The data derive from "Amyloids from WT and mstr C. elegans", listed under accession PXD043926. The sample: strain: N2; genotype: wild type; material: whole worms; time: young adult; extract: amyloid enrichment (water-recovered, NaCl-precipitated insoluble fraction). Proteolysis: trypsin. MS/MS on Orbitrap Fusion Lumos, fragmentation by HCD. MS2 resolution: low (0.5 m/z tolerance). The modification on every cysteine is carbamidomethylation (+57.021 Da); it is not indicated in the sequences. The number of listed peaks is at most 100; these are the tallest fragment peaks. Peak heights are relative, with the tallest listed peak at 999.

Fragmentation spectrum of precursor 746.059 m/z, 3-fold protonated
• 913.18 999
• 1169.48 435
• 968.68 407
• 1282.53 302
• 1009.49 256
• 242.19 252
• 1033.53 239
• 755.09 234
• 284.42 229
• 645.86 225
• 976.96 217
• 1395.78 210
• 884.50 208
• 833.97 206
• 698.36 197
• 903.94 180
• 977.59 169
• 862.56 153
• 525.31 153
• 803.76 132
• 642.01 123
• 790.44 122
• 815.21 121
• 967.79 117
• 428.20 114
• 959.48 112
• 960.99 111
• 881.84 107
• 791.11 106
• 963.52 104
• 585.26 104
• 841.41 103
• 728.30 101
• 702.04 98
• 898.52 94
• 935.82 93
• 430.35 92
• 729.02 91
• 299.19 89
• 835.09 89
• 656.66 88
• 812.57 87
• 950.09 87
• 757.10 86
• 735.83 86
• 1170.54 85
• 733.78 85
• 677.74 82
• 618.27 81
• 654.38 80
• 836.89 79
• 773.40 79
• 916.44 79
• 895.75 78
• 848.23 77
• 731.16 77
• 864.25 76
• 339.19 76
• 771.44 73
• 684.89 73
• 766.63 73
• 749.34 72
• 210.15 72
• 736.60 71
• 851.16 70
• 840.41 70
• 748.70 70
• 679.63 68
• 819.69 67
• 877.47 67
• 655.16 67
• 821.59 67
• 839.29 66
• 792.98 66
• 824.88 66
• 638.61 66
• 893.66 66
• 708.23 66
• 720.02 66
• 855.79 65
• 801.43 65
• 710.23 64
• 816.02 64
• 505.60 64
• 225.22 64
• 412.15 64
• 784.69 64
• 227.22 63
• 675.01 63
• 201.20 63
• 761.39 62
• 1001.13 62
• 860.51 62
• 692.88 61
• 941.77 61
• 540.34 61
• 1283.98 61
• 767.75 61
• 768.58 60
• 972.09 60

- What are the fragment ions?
  * 284.42 = b3
* 412.15 = b4
* 525.31 = b11-18^2
* 585.26 = y9^2
* 618.27 = y5
* 642.01 = y10^2
* 698.36 = y11^2
* 728.30 = b8
* 755.09 = y12^2
* 790.44 = y13^2
* 833.97 = y14^2
* 841.41 = b9
* 862.56 = y7
* 884.50 = y15^2
* 913.18 = y16^2
* 967.79 = b18^2
* 976.96 = y17^2
* 1009.49 = y8
* 1033.53 = y18^2
* 1169.48 = y9
* 1170.54 = y9 isotope
* 1282.53 = y10
* 1395.78 = y11

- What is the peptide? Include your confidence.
  GILQGTSALLLCFDESEVRK
Confidence in the match: very strong, 99%